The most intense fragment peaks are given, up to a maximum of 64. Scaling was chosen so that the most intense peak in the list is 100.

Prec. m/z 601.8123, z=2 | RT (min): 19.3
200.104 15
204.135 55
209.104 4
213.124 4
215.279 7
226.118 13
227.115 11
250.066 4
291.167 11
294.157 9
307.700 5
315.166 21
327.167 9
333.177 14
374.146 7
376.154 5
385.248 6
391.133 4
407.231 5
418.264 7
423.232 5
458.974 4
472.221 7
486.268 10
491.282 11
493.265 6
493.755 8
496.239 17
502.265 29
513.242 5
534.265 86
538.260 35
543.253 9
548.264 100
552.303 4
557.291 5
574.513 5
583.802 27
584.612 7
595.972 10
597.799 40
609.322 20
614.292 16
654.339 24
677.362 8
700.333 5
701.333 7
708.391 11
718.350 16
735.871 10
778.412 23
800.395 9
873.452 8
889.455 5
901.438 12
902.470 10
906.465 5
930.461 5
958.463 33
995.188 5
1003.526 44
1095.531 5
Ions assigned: b2 = 200.104, y2 = 204.135, y3 = 291.167, int(PQT) = 327.167, y4 = 491.282, y8-H2O^2+ = 493.265, y8-NH3^2+ = 493.755, y8^2+ = 502.265, y9-H2O^2+ = 557.291, y5 = 677.362, y6 = 778.412, int(PQTWK[Lactyl]S) = 800.395, y7-NH3 = 889.455, y7 = 906.465, y8 = 1003.526
Match: AQPQTWK[Lactyl]SGK
Match confidence: more likely than not, 75%
Close rivals: none close

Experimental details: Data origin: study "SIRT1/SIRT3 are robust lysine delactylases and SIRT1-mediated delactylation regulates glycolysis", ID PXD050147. Organism of origin: Homo sapiens. Sample details: strain: HepG2; material: cells; health: hepatoblastoma; genotype: SIRT1 knockout; extract: lysine lactylation peptide enrichment (pan anti-Kla). The peptides result from digestion with trypsin. The fragmentation method was HCD, and the measurements were made on Q Exactive HF.